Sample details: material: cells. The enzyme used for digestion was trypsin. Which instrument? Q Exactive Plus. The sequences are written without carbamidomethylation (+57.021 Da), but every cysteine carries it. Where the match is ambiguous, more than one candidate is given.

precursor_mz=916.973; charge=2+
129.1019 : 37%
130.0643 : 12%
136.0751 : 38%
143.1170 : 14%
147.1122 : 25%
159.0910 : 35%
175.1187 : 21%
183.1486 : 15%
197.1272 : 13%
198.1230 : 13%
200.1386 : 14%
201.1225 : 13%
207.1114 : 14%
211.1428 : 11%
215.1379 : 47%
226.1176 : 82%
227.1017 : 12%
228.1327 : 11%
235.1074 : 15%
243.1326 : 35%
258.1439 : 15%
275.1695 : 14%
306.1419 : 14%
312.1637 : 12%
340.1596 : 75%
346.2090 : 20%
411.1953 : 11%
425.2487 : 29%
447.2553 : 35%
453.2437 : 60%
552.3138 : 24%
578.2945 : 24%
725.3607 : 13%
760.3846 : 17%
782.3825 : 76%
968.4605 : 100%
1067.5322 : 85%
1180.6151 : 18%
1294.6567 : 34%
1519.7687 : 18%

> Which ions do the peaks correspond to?
- y1-H2O+, 129.1019
- y1+, 147.1122
- Imm-W, 159.0910
- int(PQ-CO), 198.1230
- int(NI-CO), 200.1386
- a2+, 215.1379
- int(PQ), 226.1176
- int(NI), 228.1327
- b2+, 243.1326
- y2-NH3+, 258.1439
- y2+, 275.1695
- int(PQN), 340.1596
- y3+, 346.2090
- int(APQN), 411.1953
- y4+, 447.2553
- int(PQNI), 453.2437
- int(PQNIV), 552.3138
- y5+, 578.2945
- y6+, 725.3607
- y13++, 760.3846
- y7+, 782.3825
- y8+, 968.4605
- y9+, 1067.5322
- y10+, 1180.6151
- y11+, 1294.6567
- y13+, 1519.7687

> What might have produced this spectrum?
#1 ELAPQNIVWGFMTAQK	99%

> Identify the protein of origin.
Methyltransferase domain-containing protein (PTTT1_LOCUS10977, A0A8J9S2A7), residues 264 to 279.

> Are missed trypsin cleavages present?
The peptide contains none.

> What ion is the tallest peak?
Ion: y8+. m/z: 968.4605. Corresponds to the last 8 residues (WGFMTAQK), charge 1+.

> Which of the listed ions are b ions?
b2.